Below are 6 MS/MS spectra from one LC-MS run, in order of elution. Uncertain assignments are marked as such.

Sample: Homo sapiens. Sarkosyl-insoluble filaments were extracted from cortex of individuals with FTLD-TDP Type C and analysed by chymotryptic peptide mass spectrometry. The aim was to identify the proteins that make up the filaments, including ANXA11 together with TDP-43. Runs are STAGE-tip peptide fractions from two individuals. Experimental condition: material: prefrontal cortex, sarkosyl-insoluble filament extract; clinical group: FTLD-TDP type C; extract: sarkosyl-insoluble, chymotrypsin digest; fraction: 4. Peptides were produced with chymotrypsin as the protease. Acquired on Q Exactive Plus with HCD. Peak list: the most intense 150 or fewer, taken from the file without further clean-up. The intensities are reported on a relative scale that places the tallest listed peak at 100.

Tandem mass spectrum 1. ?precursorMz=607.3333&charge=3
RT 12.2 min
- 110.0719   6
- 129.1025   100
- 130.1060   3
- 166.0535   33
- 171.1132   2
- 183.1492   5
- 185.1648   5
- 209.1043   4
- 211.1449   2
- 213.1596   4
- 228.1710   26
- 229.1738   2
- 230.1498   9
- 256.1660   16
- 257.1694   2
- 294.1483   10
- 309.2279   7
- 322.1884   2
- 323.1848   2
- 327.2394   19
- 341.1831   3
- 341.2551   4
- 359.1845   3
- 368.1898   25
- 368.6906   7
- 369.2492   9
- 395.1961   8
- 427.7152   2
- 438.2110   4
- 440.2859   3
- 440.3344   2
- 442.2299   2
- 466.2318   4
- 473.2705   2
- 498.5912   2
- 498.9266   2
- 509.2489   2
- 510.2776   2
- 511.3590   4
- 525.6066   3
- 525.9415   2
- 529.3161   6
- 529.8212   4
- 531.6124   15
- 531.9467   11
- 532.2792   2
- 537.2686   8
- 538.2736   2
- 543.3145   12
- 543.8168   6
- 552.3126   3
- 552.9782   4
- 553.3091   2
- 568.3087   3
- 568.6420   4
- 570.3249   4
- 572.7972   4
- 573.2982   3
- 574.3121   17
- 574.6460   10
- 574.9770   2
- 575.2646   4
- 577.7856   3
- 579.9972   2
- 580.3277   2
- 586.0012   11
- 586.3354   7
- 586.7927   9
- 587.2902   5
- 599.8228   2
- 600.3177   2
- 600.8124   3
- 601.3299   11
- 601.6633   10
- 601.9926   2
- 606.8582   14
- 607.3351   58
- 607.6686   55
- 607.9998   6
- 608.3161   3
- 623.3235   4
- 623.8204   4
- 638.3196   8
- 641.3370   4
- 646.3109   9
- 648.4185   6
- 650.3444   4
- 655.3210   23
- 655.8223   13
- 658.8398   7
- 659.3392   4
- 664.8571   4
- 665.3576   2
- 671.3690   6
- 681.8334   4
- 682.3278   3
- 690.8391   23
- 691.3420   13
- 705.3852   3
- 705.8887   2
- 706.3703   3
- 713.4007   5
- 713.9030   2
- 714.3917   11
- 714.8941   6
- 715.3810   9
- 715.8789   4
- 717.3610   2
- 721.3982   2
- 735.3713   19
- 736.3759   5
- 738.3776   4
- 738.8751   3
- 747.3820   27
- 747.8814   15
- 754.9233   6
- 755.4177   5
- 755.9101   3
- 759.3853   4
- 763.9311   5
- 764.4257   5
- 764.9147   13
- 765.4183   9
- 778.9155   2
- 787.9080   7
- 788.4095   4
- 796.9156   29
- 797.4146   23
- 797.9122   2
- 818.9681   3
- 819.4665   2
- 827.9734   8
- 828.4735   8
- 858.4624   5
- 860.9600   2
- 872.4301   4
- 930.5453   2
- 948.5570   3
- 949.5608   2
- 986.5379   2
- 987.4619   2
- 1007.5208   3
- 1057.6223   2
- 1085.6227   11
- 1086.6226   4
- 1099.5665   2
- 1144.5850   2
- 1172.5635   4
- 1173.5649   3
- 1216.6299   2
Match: VKVIAHGKDHPTAATKM(ox) (almost certain, 99%)
Fragment assignments:
607.3351	precursor+++
607.6686	precursor+++ 13C
166.0535	y1+
796.9156	y15++
747.3820	y14++
228.1710	b2+
368.1898	y7++
655.3210	y12++
690.8391	y13++
797.4146	y15++ 13C
327.2394	b3+
735.3713	y7+
574.3121	y16+++
747.8814	y14++ 13C
531.6124	y15+++
655.8223	y12++ 13C
691.3420	y13++ 13C
764.9147	y15-CH4SO++
543.3145	b10++
586.0012	precursor-CH4SO+++
1085.6227	b10+
531.9467	y15+++ 13C
601.3299	precursor-H2O+++
574.6460	y16+++ 13C
601.6633	precursor-H2O+++ 13C
294.1483	y2+
230.1498	y2-CH4SO+
765.4183	y15-CH4SO++ 13C
646.3109	y12-H2O++
715.3810	y14-CH4SO++
586.7927	y11++
537.2686	y5+
828.4735	b16++ 13C
395.1961	y3+
638.3196	y6+
827.9734	b16++
787.9080	y15-H2O++
658.8398	y13-CH4SO++
586.3354	precursor-CH4SO+++ 13C
309.2279	b3-H2O+
368.6906	y7++ 13C
110.0719	H immonium
607.9998	precursor+++ 13C2
671.3690	y7-CH4SO+
648.4185	b6+
543.8168	b10++ 13C
754.9233	b15-H2O++
763.9311	b15++
713.4007	b14++
587.2902	y11++ 13C
185.1648	int. VI-CO
764.4257	b15++ 13C
736.3759	y7+ 13C
623.3235	y12-CH4SO++
1086.6226	b10+ 13C
511.3590	b5+
438.2110	int. HGKD
715.8789	y14-CH4SO++ 13C
738.3776	y14-H2O++
872.4301	y8+
341.2551	int. KVI
788.4095	y15-H2O++ 13C
570.3249	int. PTAATK
623.8204	y12-CH4SO++ 13C
209.1043	int. AH
681.8334	y13-H2O++
659.3392	y13-CH4SO++ 13C
466.2318	y4+
1172.5635	y11+
213.1596	int. VI
948.5570	b9+
359.1845	y7-H2O++
1173.5649	y11+ 13C
341.1831	int. PTAA
577.7856	y11-H2O++
818.9681	b16-H2O++
738.8751	y14-H2O++ 13C
211.1449	b2-NH3+
322.1884	int. IAH
574.9770	y16+++ 13C2
473.2705	y5-CH4SO+
819.4665	b16-H2O++ 13C
860.9600	y16++
601.9926	precursor-H2O+++ 13C2
229.1738	b2+ 13C
532.2792	y15+++ 13C2
1057.6223	a10+
797.9122	y15++ 13C2
442.2299	int. PTAAT
987.4619	y9+
949.5608	b9+ 13C
498.9266	y14+++ 13C
713.9030	b14++ 13C
538.2736	y5+ 13C
930.5453	b9-H2O+
427.7152	y8-H2O++
323.1848	int. HGK
717.3610	y7-H2O+
498.5912	y14+++

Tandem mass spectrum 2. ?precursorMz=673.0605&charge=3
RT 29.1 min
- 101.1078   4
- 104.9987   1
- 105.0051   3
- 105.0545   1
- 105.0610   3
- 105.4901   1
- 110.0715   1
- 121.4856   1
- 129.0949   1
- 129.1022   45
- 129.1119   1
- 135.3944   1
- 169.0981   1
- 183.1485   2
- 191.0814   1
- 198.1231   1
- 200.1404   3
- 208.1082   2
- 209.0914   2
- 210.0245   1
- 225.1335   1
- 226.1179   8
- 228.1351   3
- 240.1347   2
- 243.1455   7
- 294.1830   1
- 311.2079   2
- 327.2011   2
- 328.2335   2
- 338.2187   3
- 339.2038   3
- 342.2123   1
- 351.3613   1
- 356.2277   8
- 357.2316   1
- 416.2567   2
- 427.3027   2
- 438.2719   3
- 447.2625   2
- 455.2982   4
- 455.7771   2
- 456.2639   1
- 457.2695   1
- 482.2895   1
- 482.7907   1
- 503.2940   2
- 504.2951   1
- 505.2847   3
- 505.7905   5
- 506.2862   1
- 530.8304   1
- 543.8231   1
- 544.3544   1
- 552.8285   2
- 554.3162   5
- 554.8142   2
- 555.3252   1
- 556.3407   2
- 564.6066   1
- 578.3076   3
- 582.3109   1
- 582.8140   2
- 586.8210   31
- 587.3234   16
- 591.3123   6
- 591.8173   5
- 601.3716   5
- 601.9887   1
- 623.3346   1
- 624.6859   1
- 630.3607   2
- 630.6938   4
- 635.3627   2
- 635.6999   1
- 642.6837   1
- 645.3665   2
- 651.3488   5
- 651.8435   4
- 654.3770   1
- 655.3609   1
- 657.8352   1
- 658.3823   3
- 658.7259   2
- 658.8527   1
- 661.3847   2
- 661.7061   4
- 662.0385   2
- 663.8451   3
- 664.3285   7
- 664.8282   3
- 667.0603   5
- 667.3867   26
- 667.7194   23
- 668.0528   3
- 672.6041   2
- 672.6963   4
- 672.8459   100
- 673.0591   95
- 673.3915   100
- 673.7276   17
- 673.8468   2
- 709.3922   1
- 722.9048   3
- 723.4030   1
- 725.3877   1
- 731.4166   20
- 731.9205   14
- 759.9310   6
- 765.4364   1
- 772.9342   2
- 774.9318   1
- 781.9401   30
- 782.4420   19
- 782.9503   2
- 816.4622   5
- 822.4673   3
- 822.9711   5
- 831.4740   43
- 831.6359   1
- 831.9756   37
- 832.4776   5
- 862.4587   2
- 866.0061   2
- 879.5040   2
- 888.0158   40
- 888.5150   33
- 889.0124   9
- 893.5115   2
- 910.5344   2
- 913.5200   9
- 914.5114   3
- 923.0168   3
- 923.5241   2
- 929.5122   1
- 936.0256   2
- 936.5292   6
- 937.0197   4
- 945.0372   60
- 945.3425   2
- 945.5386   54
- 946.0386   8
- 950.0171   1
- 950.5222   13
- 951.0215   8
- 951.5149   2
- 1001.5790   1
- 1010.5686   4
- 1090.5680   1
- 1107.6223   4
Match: KNIVTPRTPPPSQGKGR(me)GL (more likely than not, 75%) / anything else (less likely, 25%)
Fragment assignments:
673.3915	precursor+++ 13C
673.0591	precursor+++
945.0372	y18++
945.5386	y18++ 13C
831.4740	y16++
888.0158	y17++
831.9756	y16++ 13C
888.5150	y17++ 13C
781.9401	y15++
667.3867	precursor-NH3+++
667.7194	precursor-NH3+++ 13C
731.4166	y14++
782.4420	y15++ 13C
673.7276	precursor+++ 13C2
731.9205	y14++ 13C
913.5200	y9+
889.0124	y17++ 13C2
226.1179	b2-NH3+
946.0386	y18++ 13C2
356.2277	b3+
243.1455	b2+
936.5292	y18-NH3++
554.3162	y11++
667.0603	precursor-H2O+++
505.7905	y10++
601.3716	y6+
832.4776	y16++ 13C2
822.9711	y16-NH3++
816.4622	y8+
1107.6223	y11+
455.2982	b4+
630.6938	y18+++ 13C
1010.5686	y10+
101.1078	a1+
338.2187	b3-H2O+
228.1351	int. NI
339.2038	b3-NH3+
722.9048	y14-NH3++
200.1404	int. NI-CO
822.4673	y16-H2O++
668.0528	precursor-NH3+++ 13C2
438.2719	b4-NH3+
554.8142	y11++ 13C
782.9503	y15++ 13C2
910.5344	b8+
630.3607	y18+++
556.3407	b5+
328.2335	a3+
879.5040	y17-NH3++
772.9342	y15-H2O++
552.8285	b10++
447.2625	b8-NH3++
416.2567	y4+
936.0256	y18-H2O++
427.3027	a4+
327.2011	b6++
893.5115	b8-NH3+
455.7771	b8++
357.2316	b3+ 13C
723.4030	y14-NH3++ 13C
129.1119	R immonium
225.1335	b2-H2O+
543.8231	b10-H2O++
342.2123	y3-NH3+
544.3544	y5+

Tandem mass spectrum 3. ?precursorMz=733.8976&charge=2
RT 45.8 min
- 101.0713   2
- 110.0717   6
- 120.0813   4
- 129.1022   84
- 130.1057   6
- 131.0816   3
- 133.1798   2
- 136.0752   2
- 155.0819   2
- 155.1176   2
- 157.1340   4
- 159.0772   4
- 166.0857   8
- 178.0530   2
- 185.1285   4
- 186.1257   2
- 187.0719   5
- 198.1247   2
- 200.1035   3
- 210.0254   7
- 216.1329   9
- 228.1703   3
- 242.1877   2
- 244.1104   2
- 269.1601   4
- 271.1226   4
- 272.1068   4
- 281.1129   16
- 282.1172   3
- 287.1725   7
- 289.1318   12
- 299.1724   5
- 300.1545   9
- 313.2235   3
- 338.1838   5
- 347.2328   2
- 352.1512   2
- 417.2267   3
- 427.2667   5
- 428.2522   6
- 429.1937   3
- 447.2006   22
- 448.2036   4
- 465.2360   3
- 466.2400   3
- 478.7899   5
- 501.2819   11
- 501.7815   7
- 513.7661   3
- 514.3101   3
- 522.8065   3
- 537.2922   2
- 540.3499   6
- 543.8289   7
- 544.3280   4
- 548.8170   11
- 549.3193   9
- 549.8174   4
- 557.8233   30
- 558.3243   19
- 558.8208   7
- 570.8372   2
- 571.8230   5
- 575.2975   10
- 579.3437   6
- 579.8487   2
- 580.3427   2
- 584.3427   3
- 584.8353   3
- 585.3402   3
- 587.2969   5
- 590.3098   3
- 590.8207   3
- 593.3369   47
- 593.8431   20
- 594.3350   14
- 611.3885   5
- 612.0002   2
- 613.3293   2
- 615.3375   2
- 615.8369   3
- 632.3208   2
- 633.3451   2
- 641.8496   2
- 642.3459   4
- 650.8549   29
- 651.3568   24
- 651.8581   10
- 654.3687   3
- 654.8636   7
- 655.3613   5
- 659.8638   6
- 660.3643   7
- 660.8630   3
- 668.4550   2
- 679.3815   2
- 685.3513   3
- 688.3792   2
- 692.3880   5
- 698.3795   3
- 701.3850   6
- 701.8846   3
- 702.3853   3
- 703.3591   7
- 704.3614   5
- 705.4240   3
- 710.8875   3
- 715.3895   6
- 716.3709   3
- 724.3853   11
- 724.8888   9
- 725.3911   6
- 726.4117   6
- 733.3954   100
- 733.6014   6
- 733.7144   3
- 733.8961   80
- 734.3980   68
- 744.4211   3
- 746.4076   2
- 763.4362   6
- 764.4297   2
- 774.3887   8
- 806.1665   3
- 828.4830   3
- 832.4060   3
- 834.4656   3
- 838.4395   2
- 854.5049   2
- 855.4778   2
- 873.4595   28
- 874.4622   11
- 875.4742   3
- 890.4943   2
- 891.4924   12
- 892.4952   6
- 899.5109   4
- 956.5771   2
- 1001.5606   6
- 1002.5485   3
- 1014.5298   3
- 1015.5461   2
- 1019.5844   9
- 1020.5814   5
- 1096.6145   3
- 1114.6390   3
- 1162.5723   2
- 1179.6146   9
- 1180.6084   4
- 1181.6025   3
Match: ASKC(cam)KGAAVKLADF via the M+1 peak (almost certain, 99%)
Fragment assignments:
733.3954	precursor++
733.8961	precursor++ 13C
734.3980	precursor++ 13C2
593.3369	y5+
557.8233	b11++
650.8549	b13++
873.4595	b9+
651.3568	b13++ 13C
447.2006	b4+
558.3243	b11++ 13C
281.1129	y2+
594.3350	y5+ 13C
891.4924	y9+
289.1318	int. KC(cam)
501.2819	b10++
874.4622	b9+ 13C
548.8170	b11-H2O++
724.3853	precursor-H2O++
575.2975	b5+
651.8581	b13++ 13C2
1179.6146	y11+
724.8888	precursor-H2O++ 13C
216.1329	int. SK
1019.5844	y10+
549.3193	b11-H2O++ 13C
300.1545	int. LAD
166.0857	y1+
774.3887	b8+
501.7815	b10++ 13C
558.8208	b11++ 13C2
287.1725	b3+
703.3591	b7+
428.2522	int. KLAD
1001.5606	b10+
725.3911	precursor-H2O++ 13C2
892.4952	y9+ 13C
763.4362	y7+
1020.5814	y10+ 13C
187.0719	int. AD
704.3614	b7+ 13C
299.1724	int. GAAV
692.3880	y6+
642.3459	b13-NH3++
1180.6084	y11+ 13C
269.1601	b3-H2O+
549.8174	b11-H2O++ 13C2
120.0813	F immonium
159.0772	b2+
157.1340	int. LA-CO
185.1285	int. LA
448.2036	b4+ 13C
465.2360	y4+
200.1035	int. GAA
429.1937	b4-H2O+
417.2267	int. KC(cam)K
584.3427	b12-H2O++
313.2235	int. KLA
834.4656	y8+
590.3098	y11++
1002.5485	y10-NH3+
654.3687	y12++
228.1703	int. VK
585.3402	b12-NH3++ 13C
1181.6025	y11+ 13C2
685.3513	b7-H2O+
1114.6390	b11+
584.8353	b12-NH3++
282.1172	y2+ 13C
131.0816	a2+
1096.6145	b11-H2O+
352.1512	y3+
641.8496	b13-H2O++
1162.5723	y11-NH3+
632.3208	b6+
746.4076	y7-NH3+
198.1247	int. SK-H2O
242.1877	int. KL

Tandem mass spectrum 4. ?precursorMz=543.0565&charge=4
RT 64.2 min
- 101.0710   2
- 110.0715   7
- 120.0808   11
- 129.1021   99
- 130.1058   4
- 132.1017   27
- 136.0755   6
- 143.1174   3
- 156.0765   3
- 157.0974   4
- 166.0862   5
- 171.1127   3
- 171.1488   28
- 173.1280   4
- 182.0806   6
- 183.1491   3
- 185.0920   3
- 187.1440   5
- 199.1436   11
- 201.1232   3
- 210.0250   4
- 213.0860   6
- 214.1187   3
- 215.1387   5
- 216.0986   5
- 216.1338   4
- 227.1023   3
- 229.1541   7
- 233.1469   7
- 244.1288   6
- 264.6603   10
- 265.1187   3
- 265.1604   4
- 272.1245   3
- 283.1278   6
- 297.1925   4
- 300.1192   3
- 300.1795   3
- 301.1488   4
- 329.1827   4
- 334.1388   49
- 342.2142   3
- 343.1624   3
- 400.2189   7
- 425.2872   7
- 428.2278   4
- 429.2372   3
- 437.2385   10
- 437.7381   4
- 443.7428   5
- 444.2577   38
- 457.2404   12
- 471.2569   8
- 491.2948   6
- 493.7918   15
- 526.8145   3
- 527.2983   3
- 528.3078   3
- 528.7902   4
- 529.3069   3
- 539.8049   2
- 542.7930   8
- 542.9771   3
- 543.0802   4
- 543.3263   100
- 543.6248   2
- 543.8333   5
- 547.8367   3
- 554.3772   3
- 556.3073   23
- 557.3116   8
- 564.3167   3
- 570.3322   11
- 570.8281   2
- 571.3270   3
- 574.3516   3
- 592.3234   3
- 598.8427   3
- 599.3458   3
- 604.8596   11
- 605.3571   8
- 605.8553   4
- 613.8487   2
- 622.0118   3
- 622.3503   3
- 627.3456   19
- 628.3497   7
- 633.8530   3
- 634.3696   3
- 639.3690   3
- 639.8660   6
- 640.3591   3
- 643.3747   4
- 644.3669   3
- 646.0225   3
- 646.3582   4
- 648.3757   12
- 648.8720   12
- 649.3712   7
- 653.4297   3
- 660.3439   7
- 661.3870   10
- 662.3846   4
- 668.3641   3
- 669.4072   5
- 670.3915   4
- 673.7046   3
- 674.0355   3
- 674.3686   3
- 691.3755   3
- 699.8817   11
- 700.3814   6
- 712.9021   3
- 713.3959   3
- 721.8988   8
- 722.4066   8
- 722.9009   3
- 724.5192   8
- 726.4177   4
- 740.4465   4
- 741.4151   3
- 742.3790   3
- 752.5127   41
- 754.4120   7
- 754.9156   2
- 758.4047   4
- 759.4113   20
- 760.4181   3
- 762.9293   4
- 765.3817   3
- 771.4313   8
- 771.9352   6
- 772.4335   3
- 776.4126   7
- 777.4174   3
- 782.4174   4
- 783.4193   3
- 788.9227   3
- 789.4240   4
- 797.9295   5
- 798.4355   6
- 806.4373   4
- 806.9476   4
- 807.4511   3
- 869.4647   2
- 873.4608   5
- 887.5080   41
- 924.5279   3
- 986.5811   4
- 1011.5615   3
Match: GVKGDVAVVRINSPN(deam)SKVNTL via the M+1 peak (highly likely, 90%)
Fragment assignments:
129.1021	a2+
171.1488	int. VV-CO
132.1017	y1+
556.3073	b6+
759.4113	y7-H2O+ 13C
627.3456	b7+
648.8720	b13++ 13C
457.2404	b5+
648.3757	b13++
604.8596	b12++
199.1436	int. VV
661.3870	y6+
437.2385	y8++
557.3116	b6+ 13C
722.4066	y13++ 13C
605.3571	b12++ 13C
771.4313	y14++
721.8988	y13++
400.2189	int. VKGD
649.3712	b13++ 13C2
233.1469	y2+
754.4120	b15++
776.4126	y7+
628.3497	b7+ 13C
213.0860	int. PN(deam)
798.4355	y15-NH3++
491.2948	b10++
771.9352	y14++ 13C
639.8660	b13-NH3++
873.4608	y8+
215.1387	y2-H2O+
216.0986	int. NT
797.9295	b16++
662.3846	y6+ 13C
428.2278	y8-H2O++
437.7381	y8++ 13C
130.1058	a2+ 13C
643.3747	y6-H2O+
789.4240	b16-NH3++
157.0974	b2+
301.1488	int. KGD
329.1827	y3-H2O+
762.9293	y14-NH3++
605.8553	b12++ 13C2
646.3582	b19+++ 13C
216.1338	int. SK
758.4047	y7-H2O+
726.4177	b8+
143.1174	int. VA-CO
712.9021	y13-H2O++
760.4181	y7-H2O+ 13C2
788.9227	b16-H2O++
639.3690	b13-H2O++
571.3270	y16+++
171.1127	int. VA
644.3669	y6-NH3+
429.2372	y4-NH3+
547.8367	b11++
777.4174	y7+ 13C
599.3458	a7+
272.1245	int. GDV
300.1192	int. SPN(deam)
574.3516	y5+
646.0225	b19+++
214.1187	int. VN
342.2142	b4+
185.0920	int. SP
772.4335	y14++ 13C2
343.1624	int. GDVA
754.9156	b15++ 13C

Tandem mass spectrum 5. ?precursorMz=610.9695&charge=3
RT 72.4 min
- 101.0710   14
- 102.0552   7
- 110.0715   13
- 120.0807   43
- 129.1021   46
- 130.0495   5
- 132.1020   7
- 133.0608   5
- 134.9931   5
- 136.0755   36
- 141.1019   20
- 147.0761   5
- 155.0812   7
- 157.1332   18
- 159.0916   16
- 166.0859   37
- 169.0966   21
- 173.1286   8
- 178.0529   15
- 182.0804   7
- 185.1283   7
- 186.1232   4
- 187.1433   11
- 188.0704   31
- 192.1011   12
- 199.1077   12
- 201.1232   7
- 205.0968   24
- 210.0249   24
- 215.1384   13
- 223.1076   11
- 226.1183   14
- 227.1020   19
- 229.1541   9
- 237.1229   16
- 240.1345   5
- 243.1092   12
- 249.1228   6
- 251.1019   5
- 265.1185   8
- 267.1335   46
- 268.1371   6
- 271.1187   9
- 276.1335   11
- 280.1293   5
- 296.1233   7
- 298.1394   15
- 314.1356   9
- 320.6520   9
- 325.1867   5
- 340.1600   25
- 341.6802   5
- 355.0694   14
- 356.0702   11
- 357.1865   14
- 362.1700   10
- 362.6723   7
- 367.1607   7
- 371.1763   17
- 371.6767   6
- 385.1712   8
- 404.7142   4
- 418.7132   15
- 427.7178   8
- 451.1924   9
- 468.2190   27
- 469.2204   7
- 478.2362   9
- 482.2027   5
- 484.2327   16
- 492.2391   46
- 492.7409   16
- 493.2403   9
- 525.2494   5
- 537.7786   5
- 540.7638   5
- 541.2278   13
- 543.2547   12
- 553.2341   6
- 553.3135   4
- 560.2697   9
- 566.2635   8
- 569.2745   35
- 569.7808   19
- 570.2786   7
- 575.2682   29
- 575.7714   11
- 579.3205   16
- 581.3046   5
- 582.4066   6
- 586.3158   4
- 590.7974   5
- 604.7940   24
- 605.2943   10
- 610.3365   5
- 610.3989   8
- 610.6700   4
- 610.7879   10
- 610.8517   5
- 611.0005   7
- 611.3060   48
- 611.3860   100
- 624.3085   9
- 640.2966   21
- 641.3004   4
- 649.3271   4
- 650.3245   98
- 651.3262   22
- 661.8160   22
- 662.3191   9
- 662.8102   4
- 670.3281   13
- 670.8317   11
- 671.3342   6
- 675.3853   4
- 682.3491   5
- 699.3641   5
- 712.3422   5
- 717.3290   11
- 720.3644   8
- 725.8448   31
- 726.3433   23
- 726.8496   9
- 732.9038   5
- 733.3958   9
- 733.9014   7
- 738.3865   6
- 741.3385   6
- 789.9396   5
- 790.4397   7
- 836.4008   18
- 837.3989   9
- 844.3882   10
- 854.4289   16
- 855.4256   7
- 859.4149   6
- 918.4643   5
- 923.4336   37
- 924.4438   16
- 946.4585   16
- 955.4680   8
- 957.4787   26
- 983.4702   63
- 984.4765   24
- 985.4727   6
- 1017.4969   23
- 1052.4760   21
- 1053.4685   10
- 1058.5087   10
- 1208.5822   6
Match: RC(cam)SHVTLEPGANQITF via the M+1 peak (almost certain, 99%)
Fragment assignments:
983.4702	b8+
267.1335	y2+
492.2391	b8++
120.0807	F immonium
166.0859	y1+
569.2745	b10++
725.8448	b13++
468.2190	int. PGANQ
340.1600	int. PGAN
604.7940	b11++
984.4765	b8+ 13C
726.3433	b13++ 13C
661.8160	b12++
640.2966	b5+
569.7808	b10++ 13C
371.1763	b6++
492.7409	b8++ 13C
854.4289	b7+
418.7132	b7-H2O++
101.0710	Q immonium
226.1183	int. PGA
541.2278	b4+
110.0715	H immonium
243.1092	int. GAN
717.3290	b13-NH3++
362.1700	b6-H2O++
605.2943	b11++ 13C
560.2697	b10-H2O++
493.2403	b8++ 13C2
662.3191	b12++ 13C
271.1187	b4++
320.6520	b5++
726.8496	b13++ 13C2
427.7178	b7++
102.0552	E immonium
362.6723	b6-H2O++ 13C
469.2204	int. PGANQ 13C
855.4256	b7+ 13C
570.2786	b10++ 13C2
985.4727	b8+ 13C2
371.6767	b6++ 13C
268.1371	y2+ 13C
249.1228	y2-H2O+
1208.5822	b11+
741.3385	b6+
540.7638	b9++
581.3046	int. PGANQI
641.3004	b5+ 13C

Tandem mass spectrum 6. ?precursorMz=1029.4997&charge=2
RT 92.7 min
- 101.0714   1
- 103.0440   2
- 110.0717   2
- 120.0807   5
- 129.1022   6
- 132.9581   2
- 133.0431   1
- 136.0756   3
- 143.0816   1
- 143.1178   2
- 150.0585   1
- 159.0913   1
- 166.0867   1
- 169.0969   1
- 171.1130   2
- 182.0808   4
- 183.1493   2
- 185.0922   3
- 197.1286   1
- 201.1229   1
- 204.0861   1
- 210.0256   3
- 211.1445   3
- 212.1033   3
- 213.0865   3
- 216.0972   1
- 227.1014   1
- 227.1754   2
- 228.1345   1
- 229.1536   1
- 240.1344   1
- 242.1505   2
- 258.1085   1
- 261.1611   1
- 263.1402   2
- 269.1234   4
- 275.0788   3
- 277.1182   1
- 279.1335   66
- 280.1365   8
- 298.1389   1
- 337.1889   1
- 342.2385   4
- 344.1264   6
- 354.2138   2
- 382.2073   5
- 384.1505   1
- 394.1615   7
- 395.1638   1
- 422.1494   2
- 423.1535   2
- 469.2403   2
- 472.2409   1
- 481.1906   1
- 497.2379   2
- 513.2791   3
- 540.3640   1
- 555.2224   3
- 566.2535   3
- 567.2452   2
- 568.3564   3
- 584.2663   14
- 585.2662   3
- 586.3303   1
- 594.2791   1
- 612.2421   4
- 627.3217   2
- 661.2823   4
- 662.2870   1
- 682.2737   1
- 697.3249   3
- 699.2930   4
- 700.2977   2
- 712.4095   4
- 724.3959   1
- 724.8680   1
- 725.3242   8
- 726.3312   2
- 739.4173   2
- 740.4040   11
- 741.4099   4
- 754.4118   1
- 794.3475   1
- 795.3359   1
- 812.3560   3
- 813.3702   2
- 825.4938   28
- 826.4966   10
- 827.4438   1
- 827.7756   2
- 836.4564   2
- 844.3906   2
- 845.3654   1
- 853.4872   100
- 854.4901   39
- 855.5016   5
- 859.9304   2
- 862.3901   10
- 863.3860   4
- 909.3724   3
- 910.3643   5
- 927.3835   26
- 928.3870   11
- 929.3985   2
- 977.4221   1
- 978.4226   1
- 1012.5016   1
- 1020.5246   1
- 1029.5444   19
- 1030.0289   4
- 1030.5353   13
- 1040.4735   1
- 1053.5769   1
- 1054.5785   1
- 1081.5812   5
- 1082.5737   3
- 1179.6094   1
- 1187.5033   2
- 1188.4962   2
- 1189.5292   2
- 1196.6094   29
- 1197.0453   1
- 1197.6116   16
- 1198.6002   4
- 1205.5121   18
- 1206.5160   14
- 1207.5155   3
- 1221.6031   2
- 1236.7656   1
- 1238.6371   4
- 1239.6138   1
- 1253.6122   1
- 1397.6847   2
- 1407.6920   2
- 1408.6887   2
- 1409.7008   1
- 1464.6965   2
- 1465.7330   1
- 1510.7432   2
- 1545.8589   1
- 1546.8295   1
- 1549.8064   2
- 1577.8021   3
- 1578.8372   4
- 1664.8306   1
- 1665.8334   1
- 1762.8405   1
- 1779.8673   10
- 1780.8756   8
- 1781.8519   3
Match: VGEARNLIPMDPNGLSDPY (almost certain, 99%)
Fragment assignments:
853.4872	b8+
279.1335	y2+
854.4901	b8+ 13C
1196.6094	b11+
825.4938	a8+
1205.5121	y11+
1197.6116	b11+ 13C
584.2663	int. PNGLSD
1206.5160	y11+ 13C
740.4040	b7+
826.4966	a8+ 13C
862.3901	y8+
1779.8673	b17+
1780.8756	b17+ 13C
280.1365	y2+ 13C
394.1615	y3+
129.1022	a2+
344.1264	int. PMD
1081.5812	b10+
382.2073	int. PNGL
863.3860	y8+ 13C
741.4099	b7+ 13C
612.2421	int. PMDPNG
712.4095	a7+
269.1234	int. PNG
182.0808	y1+
585.2662	int. PNGLSD 13C
136.0756	Y immonium
1207.5155	y11+ 13C2
185.0922	int. DP-CO
513.2791	b5+
555.2224	int. PMDPN
213.0865	int. DP
1577.8021	b15+
211.1445	int. IP
212.1033	int. PN
183.1493	int. IP-CO
1188.4962	y11-NH3+
171.1130	int. GL
1407.6920	b13+
1187.5033	y11-H2O+
844.3906	y8-H2O+
627.3217	b6+
143.1178	int. GL-CO
469.2403	int. PNGLS
1549.8064	a15+
1408.6887	b13+ 13C
836.4564	b8-NH3+
227.1754	int. LI
201.1229	int. LS
395.1638	y3+ 13C
845.3654	y8-NH3+
977.4221	y9+
258.1085	int. GEA
384.1505	int. DPNG
228.1345	int. NL
1664.8306	b16+
1665.8334	b16+ 13C
978.4226	y9+ 13C
481.1906	y4+
594.2791	y5+
1762.8405	b17-NH3+
1409.7008	b13+ 13C2